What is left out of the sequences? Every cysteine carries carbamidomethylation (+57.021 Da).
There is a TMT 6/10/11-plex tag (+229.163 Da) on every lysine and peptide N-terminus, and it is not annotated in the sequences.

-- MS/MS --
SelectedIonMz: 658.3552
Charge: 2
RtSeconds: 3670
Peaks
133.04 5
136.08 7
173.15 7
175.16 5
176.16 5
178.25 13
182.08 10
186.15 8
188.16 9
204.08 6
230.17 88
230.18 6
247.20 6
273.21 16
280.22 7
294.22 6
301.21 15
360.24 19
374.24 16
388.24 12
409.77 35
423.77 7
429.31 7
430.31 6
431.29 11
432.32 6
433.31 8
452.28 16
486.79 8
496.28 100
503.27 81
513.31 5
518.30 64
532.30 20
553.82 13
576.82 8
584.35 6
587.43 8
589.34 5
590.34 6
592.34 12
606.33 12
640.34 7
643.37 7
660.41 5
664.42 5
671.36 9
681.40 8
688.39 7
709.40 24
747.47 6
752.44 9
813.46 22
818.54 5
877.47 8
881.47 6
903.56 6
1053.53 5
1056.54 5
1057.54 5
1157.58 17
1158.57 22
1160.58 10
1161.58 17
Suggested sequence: KCVGCAY
Posterior probability: 0.60
Alternatives: nothing close
Fragment annotation: y1 at 182.08; b1 at 587.43; b2 at 747.47; b4 at 903.56; b4 2+ at 452.28; b5 2+ at 532.30; a3 at 818.54; immonium C(cam) at 133.04; immonium Y at 136.08; tag ion at 230.17

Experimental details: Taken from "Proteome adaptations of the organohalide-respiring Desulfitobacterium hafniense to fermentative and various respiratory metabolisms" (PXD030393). organism=Desulfitobacterium hafniense DCB-2. Experimental condition: strain: DCB-2; material: cells; extract: OFF-Gel peptide fraction; fraction: 12. The peptides result from digestion with trypsin. Fragmentation: HCD; instrument: Orbitrap Fusion Lumos.